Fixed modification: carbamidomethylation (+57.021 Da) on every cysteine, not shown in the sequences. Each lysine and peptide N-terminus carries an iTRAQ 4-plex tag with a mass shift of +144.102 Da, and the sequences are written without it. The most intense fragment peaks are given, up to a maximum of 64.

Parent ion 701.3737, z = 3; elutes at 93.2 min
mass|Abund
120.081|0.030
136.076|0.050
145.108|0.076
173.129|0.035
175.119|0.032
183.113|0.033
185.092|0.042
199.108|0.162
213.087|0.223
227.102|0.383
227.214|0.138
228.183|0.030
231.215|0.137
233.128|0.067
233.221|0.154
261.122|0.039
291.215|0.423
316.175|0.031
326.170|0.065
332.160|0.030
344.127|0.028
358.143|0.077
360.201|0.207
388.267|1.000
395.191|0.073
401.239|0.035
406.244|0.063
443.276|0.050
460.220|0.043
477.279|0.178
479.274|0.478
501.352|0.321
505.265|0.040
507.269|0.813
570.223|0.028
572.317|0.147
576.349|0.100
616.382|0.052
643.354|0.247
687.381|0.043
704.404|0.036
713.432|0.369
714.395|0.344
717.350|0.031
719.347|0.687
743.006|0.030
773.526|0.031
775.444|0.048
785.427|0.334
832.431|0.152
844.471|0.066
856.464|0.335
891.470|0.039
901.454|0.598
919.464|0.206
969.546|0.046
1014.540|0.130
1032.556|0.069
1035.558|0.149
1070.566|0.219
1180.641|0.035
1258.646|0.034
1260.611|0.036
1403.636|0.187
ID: GTGFPDLSLPEMPDLPK (prob. 0.99)
Modified residues: only the fixed ones; Molecular formula: C90[13C]6H152N20[15N]2O28S; Calculated mass: 2101.1009 Da; Precursor error: -0.8 ppm; Matched intensity: 67%; Neutral mass: 2101.099 Da; Stretches of unproven order: G1-G3, P5-D6, P10-E11
Matched peaks: imm. F at 120.08, whole tag at 145.11, int. PD-CO at 185.09, int. PE-CO at 199.11, int. PD at 213.09, int. PE at 227.10, y1 at 291.22, int. PDL at 326.17, int. MPD at 344.13, int. PEM at 358.14, b3 at 360.20, y2 at 388.27, a4 at 479.27, y3 at 501.35, b4 at 507.27, int. PEMPD at 570.22, y4 at 616.38, y5 at 713.43, b6 at 719.35, b7 at 832.43, y6 at 844.47, y15-H2O²⁺ at 891.47, b8-H2O at 901.45, b8 at 919.46, b9-H2O at 1014.54, b9 at 1032.56, y8 at 1070.57, b11 at 1258.65
Looks chimeric with: LNAEAAAALQTAGITVEPYAQVADK, 4+, precursor 701.63. Ions: y2 at 406.24, b3 at 443.28, y3 at 477.28, b4 at 572.32, y4 at 576.35, b5 at 643.35, y5 at 704.40, b6 at 714.40, y6 at 775.44, b7 at 785.43, b8 at 856.46, b9 at 969.55, y8 at 1035.56

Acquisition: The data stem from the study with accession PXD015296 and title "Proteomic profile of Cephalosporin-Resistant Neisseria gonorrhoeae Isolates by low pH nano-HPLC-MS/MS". The biological source of the sample is Neisseria gonorrhoeae. Sample conditions: material: cells; medium: GC agar; time: 20 h growth; extract: whole-cell lysate, tryptic peptides; itraq channels: reference strain ATCC 49226 (114) and three cephalosporin-resistant clinical isolates (115, 116, 117). Proteolytic enzyme: trypsin. Measured on Q Exactive.